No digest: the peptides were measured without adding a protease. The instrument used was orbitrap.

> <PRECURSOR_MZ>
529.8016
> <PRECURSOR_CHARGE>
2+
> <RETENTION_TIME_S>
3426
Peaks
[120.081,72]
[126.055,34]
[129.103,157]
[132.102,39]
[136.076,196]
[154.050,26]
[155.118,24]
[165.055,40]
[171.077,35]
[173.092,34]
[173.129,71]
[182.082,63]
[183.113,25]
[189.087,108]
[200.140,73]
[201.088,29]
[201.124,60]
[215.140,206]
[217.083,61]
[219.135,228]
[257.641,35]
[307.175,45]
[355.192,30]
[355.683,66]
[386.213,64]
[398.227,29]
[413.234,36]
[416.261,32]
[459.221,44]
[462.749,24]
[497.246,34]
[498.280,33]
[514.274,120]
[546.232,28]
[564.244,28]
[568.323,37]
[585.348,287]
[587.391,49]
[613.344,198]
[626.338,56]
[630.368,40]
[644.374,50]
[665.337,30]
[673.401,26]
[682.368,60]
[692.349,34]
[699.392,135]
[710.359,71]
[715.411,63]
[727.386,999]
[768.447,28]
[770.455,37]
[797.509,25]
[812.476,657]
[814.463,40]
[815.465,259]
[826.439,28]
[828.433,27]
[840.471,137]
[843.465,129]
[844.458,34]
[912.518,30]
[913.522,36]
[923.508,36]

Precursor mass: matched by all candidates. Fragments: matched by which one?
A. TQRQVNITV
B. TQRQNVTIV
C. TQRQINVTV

A, that is, TQRQVNITV.

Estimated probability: 98%
Fragment matches:
- y2+, 219.14
- b3+, 386.21
- b4+, 514.27
- b4++, 257.64
- b5+, 613.34
- b5++, 307.18
- b6+, 727.39
- b7+, 840.47
- y2-H2O+, 201.12
- b4-NH3+, 497.25
- b6-NH3+, 710.36
- b6-H2O++, 355.19
- b6-NH3++, 355.68
- b8-H2O+, 923.51
- b8-NH3++, 462.75
- a5+, 585.35
- a6+, 699.39
- a7+, 812.48
- int. IT, 215.14
- int. RQVN, 498.28